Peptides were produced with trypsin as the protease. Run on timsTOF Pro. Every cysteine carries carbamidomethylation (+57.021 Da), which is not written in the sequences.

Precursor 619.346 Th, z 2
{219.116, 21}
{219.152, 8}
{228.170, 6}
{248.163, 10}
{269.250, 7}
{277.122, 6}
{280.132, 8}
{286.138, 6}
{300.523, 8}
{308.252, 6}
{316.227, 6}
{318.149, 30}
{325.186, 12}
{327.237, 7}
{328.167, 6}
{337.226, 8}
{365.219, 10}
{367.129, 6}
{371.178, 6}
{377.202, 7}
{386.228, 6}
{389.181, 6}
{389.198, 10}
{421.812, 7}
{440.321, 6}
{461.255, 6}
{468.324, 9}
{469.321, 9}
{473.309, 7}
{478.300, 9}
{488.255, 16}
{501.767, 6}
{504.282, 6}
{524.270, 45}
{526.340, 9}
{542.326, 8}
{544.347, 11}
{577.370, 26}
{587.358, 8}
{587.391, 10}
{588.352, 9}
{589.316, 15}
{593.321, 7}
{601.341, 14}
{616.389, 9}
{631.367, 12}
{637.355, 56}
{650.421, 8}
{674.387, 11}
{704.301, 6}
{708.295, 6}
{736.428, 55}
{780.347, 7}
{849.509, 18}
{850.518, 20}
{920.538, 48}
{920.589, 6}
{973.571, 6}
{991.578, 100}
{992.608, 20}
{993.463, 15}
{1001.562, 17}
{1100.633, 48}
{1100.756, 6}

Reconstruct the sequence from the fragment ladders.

For precursor m/z 619.346 and charge 2+: neutral mass 1236.677 Da.

Reading the y ions from the C-terminus, with water plus a proton (19.018) as the start:
y2 248.163: +229.145 = a gap that may be K + T (this step gives no order)
y3 377.202: +129.039 = E
y4 524.270: +147.068 = F
y5 637.355: +113.085 = L/I
y6 736.428: +99.073 = V
y7 849.509: +113.081 = L/I
y8 920.538: +71.029 = A
y9 991.578: +71.040 = A
Remaining mass between the last y ion and MH+: 246.11 = a gap that may be M(+15.99) + V (this step gives no order)

Series: b; read from: N-terminus; start: a proton (1.007):
b? 318.149: +317.142 = unidentified residues
b? 389.181: +71.032 = A
b? 601.341: +212.160 = a gap that may be L/I + V (this step gives no order)

Partial sequence: {246.11}AALVLFE{229.145}. Read L as L or I.

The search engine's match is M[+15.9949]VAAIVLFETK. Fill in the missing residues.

- M[+15.9949]V: calculated 246.104, observed 246.11
- TK: calculated 229.143, observed 229.145
Calculated mass 1236.679 Da; observed 1236.677 Da.

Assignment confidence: confident
Annotated peaks:
a2: 219.116
y2: 248.163
b3: 318.149
b4-CH4SO: 325.186
b4-H2O: 371.178
y3: 377.202
b4: 389.181
int. IVLF: 473.309
y4: 524.270
b6: 601.341
y5: 637.355
b7-CH4SO: 650.421
y6: 736.428
y7: 849.509
y8: 920.538
y9-H2O: 973.571
y9: 991.578